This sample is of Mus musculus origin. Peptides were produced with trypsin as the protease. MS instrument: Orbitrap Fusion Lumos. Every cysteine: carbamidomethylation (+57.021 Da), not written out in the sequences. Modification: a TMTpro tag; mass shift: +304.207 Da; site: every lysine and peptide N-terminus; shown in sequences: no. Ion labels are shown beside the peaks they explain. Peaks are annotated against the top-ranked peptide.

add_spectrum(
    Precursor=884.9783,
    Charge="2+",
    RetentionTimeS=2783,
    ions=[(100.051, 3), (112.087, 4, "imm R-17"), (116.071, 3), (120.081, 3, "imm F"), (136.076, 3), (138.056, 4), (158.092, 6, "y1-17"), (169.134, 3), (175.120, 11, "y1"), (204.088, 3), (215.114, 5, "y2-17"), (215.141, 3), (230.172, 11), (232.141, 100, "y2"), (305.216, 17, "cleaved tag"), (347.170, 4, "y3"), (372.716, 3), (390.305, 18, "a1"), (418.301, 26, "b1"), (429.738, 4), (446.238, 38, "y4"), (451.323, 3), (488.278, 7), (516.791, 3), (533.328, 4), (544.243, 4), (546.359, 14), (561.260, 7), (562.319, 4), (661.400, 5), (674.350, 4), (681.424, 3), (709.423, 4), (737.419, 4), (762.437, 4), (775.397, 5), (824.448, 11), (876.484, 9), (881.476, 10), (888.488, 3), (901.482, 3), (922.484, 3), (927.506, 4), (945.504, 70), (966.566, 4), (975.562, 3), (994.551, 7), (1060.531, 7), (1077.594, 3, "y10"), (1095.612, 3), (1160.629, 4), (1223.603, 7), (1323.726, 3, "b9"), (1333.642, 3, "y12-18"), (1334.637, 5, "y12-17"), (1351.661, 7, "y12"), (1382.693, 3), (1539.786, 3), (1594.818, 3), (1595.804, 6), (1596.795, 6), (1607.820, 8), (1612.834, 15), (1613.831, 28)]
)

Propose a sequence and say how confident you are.
LCNLFGRASVDGR, 99%

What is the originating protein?
Spermatogenesis associated glutamate (E)-rich protein 3 (Speer3, W4VSP1), residues 5 to 17 (other genes whose proteins hold it: 2).